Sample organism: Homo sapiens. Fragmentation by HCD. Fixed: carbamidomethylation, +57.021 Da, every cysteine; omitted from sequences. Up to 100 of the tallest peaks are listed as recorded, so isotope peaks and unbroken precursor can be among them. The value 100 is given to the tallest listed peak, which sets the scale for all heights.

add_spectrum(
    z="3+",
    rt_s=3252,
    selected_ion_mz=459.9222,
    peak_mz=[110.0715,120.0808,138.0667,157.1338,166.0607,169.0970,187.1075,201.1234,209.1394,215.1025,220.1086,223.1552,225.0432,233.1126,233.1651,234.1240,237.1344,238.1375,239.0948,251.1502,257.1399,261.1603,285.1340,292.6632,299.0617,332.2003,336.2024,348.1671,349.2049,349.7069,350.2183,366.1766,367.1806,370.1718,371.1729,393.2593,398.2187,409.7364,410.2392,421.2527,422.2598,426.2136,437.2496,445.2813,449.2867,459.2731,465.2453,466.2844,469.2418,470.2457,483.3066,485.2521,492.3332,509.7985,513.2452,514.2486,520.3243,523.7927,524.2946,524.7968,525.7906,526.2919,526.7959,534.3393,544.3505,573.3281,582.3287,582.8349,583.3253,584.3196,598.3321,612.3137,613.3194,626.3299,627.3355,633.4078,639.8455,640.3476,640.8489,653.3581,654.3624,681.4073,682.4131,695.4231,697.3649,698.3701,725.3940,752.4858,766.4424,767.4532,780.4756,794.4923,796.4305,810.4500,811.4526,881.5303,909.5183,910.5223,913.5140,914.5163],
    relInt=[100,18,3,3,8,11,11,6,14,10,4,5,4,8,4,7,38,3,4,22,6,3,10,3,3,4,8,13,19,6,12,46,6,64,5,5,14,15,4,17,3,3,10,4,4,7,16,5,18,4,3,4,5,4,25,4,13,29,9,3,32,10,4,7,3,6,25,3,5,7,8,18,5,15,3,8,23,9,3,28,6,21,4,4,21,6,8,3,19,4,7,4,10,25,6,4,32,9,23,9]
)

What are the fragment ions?
233.1126 y2 +VD
370.1718 y3 +H
469.2418 y4 +V
582.3287 y5 +L
653.3581 y6 +A
766.4424 y7 +I
913.5140 y8 +F
525.7906 y9 2+ +H
639.8455 y11 2+ +DL
215.1025 b2 +VD
465.2453 b4 +LH
612.3137 b5 +F
725.3940 b6 +I
796.4305 b7 +A
909.5183 b8 +L
573.3281 b10 2+ +VH
187.1075 a2
437.2496 a4
584.3196 a5
209.1394 VH-CO internal
223.1552 LH-CO internal
233.1651 FI-CO internal
237.1344 VH internal
251.1502 LH internal
257.1399 HF-CO internal
261.1603 FI internal
285.1340 HF internal
336.2024 VHV internal
350.2183 LVH internal
366.1766 DLH internal
398.2187 LHF internal
421.2527 ALVH internal
445.2813 FIAL internal
449.2867 LVHV internal
513.2452 DLHF internal
110.0715 imm(H)
120.0808 imm(F)
238.1375 VH internal M+1
367.1806 DLH internal M+1
371.1729 y3 M+1
422.2598 ALVH internal M+1
470.2457 y4 M+1
514.2486 DLHF internal M+1
526.2919 y9 2+ M+1
526.7959 y9 2+ M+2
613.3194 b5 M+1
640.3476 y11 2+ M+1
640.8489 y11 2+ M+2
654.3624 y6 M+1
910.5223 b8 M+1
914.5163 y8 M+1

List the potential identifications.
VDLHFIALVHVD
Estimated confidence: 99%
Could also be: n/a

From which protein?
Ubiquitin carboxyl-terminal hydrolase isozyme L3 (UCHL3, P15374), residues 166 to 177.

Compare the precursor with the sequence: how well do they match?
Computed m/z 459.9224, giving -0.3 ppm error.

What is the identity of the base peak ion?
The ion imm(H) accounts for m/z 110.0715: the immonium ion of histidine.